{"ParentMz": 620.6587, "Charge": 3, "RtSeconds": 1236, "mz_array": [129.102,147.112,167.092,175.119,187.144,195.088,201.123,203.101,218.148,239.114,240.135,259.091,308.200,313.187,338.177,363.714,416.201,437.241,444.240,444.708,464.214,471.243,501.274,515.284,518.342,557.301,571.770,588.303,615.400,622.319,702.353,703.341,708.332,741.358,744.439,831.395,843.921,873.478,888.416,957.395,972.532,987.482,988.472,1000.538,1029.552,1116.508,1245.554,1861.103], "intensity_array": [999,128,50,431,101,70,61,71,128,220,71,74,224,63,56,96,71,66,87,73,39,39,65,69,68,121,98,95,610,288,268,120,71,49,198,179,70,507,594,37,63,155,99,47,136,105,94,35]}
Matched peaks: 175.12 -> y1 +R; 518.34 -> y4 +SKK; 615.40 -> y5 +P; 308.20 -> y5^2; 744.44 -> y6 +E; 873.48 -> y7 +E; 437.24 -> y7^2; 972.53 -> y8 +V; 1029.55 -> y9 +G; 515.28 -> y9^2; 501.27 -> b5; 588.30 -> b6 +S; 702.35 -> b7 +N; 831.40 -> b8 +E; 416.20 -> b8^2; 888.42 -> b9 +G; 444.71 -> b9^2; 987.48 -> b10 +V; 1116.51 -> b11 +E; 1245.55 -> b12 +E; 363.71 -> y6-18^2; 843.92 -> y16-17^2; 201.12 -> internal IS; 259.09 -> internal EE; 313.19 -> internal PSK
First choice: RGISSSNEGVEEPSKKR
How sure: 0.99
Runners-up: n/a
Modifications: none
Elemental formula: C75H130N26O29
Matched intensity: 59%
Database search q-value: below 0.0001
Protein's organism: Mus musculus
Stretches of unproven order: R1-S5, S14-K16

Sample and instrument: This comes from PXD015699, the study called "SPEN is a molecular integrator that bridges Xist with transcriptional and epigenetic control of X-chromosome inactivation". The biological material was derived from Mus musculus. Proteolytic enzyme: trypsin. Instrument: Q Exactive HF-X (fragmentation by HCD).